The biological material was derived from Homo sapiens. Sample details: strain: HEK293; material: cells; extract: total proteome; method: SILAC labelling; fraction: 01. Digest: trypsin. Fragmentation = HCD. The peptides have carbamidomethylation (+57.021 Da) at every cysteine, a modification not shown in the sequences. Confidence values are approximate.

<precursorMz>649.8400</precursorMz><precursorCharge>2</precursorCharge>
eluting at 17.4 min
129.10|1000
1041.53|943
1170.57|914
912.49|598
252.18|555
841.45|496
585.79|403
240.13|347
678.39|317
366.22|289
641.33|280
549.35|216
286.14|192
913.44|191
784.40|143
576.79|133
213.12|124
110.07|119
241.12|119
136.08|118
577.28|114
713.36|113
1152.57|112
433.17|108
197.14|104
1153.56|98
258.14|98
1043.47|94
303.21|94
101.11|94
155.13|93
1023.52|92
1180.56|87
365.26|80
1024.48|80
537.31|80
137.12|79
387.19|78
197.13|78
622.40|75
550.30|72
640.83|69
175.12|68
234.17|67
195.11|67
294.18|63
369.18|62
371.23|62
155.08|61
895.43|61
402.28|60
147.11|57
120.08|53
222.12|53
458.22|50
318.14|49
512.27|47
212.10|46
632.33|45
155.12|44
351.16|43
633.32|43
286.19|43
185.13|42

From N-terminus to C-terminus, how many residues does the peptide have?
10 residues in total.

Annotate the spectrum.
a1 (101.11), F immonium (120.08), y1-H2O (129.10), Y immonium (136.08), y1 (147.11), b2-H2O (240.13), b2-NH3 (241.12), b2 (258.14), y2-NH3 (286.19), y2 (303.21), b3-H2O (369.18), b3 (387.19), y3 (402.28), b4 (458.22), y8-H2O^2 (512.27), y4 (549.35), b9^2 (576.79), y9-NH3^2 (577.28), y9^2 (585.79), precursor-H2O^2 (640.83), precursor-NH3^2 (641.33), y5 (678.39), y6 (841.45), y7 (912.49), y8-H2O (1023.52), y8 (1041.53), b9 (1152.57), y9-NH3 (1153.56), y9 (1170.57)

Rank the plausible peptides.
KEEAYEFVRK (confidence 0.99)

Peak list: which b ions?
b2, b3, b4 and b9.

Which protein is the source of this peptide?
N-alpha-acetyltransferase 16, NatA auxiliary subunit (NAA16, Q6N069), residues 62 to 71.

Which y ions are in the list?
y1, y2, y3, y4, y5, y6, y7, y8 and y9.